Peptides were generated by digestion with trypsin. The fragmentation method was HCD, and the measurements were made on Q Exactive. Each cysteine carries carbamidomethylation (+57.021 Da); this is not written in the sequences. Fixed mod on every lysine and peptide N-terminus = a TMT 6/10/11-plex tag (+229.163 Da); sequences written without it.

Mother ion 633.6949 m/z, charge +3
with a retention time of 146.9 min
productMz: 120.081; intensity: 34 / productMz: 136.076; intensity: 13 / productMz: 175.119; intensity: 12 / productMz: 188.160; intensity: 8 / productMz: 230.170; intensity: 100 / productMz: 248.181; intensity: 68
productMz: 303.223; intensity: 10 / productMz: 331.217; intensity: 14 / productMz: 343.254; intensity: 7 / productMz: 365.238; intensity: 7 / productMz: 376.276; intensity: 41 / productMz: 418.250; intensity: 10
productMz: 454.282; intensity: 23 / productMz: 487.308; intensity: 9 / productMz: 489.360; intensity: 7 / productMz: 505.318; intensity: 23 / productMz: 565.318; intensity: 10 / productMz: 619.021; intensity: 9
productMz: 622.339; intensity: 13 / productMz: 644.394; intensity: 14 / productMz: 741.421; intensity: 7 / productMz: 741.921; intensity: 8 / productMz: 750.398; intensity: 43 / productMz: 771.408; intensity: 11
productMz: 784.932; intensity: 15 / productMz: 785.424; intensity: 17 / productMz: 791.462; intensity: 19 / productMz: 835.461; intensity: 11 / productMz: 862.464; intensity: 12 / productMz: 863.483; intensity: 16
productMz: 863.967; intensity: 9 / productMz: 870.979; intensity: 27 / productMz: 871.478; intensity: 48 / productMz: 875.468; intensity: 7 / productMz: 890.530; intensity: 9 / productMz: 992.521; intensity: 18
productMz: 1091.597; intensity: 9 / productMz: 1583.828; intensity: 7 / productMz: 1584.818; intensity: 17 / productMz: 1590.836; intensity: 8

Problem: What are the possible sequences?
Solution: TSFGQLEVFREK
ID confidence: high, 99%

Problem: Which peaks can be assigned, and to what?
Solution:
* 376.276 = y(1)
* 505.318 = y(2)
* 454.282 = y(5)^2
* 741.421 = y(10)^2
* 784.932 = y(11)^2
* 331.217 = b(1)
* 418.250 = b(2)
* 565.318 = b(3)
* 622.339 = b(4)
* 750.398 = b(5)
* 863.483 = b(6)
* 992.521 = b(7)
* 1091.597 = b(8)
* 487.308 = y(2)-18
* 644.394 = y(3)-17
* 791.462 = y(4)-17
* 890.530 = y(5)-17
* 303.223 = a(1)
* 120.081 = F immonium
* 230.170 = whole tag
* 741.921 = y(10)^2 isotope

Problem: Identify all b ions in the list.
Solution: b1, b2, b3, b4, b5, b6, b7 and b8.

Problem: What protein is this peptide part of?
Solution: AP-5 complex subunit mu-1 (AP5M1, Q9H0R1), residues 373 to 384.

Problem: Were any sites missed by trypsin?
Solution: 1, namely after R10.

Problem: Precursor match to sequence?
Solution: Error -2.0 ppm vs. calculated m/z 633.6962.